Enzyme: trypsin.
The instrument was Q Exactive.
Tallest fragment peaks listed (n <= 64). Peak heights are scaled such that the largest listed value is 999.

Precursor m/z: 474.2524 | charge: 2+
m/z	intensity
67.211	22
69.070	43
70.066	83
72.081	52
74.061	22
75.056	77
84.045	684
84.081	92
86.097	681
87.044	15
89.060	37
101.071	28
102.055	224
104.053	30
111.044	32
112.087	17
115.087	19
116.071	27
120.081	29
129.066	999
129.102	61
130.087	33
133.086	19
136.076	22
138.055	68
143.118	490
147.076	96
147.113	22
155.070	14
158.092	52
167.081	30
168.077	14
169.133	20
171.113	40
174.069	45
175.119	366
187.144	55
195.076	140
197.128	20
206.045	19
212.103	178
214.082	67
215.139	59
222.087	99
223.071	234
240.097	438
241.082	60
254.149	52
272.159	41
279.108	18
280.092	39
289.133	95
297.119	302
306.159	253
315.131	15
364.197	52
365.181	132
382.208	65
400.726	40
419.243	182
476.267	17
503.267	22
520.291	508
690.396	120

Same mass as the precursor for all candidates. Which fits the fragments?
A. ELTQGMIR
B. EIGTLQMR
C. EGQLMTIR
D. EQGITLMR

Selected: D, EQGITLMR. The b and y ion matches total 3 for A, 2 for B, 3 for C and 6 for D.

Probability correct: 99%
What each peak is: 74.061 imm(T); 84.045 imm(E-H2O); 86.097 imm(L/I); 101.071 imm(Q); 102.055 a1; 104.053 imm(M); 112.087 imm(R-NH3); 143.118 int(GI-CO); 158.092 y1-NH3; 171.113 int(GI); 175.119 y1; 187.144 int(IT-CO); 197.128 int(IT-H2O); 215.139 int(IT); 240.097 b2-H2O; 241.082 b2-NH3; 254.149 int(GIT-H2O); 272.159 int(GIT); 289.133 y2-NH3; 297.119 b3-H2O; 306.159 y2; 315.131 b3; 400.726 y7-H2O(2+); 419.243 y3; 503.267 y4-NH3; 520.291 y4; 690.396 y6